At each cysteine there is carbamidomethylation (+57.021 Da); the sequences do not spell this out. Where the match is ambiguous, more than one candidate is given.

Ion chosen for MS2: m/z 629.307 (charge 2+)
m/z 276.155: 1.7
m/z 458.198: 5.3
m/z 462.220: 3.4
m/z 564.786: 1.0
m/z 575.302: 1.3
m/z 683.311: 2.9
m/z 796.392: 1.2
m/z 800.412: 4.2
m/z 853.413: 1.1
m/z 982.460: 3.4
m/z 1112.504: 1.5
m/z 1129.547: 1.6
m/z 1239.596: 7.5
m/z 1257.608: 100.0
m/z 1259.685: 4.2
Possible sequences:
  EGRDPQIGEEK, probability 0.99
Backbone bonds with an ion: 6 of 10
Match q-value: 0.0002
Protein: Elongation factor Tu (tufA, Q99QM0)
Organism: Caulobacter vibrioides
Peak identities: 276.155 is y2 +EK; 462.220 is y4 +GE; 575.302 is y5 +I; 800.412 is y7 +PQ; 564.786 is y10^2+ +GRD; 458.198 is b4; 683.311 is b6 +PQ; 796.392 is b7 +I; 853.413 is b8 +G; 982.460 is b9 +E; 1257.608 is parent

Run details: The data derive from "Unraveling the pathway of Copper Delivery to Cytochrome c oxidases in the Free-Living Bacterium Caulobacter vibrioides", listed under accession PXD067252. Taxonomy: Caulobacter vibrioides NA1000. Sample conditions: strain: NA1000; material: whole cells. For digestion, trypsin was used. Instrument used: timsTOF Pro.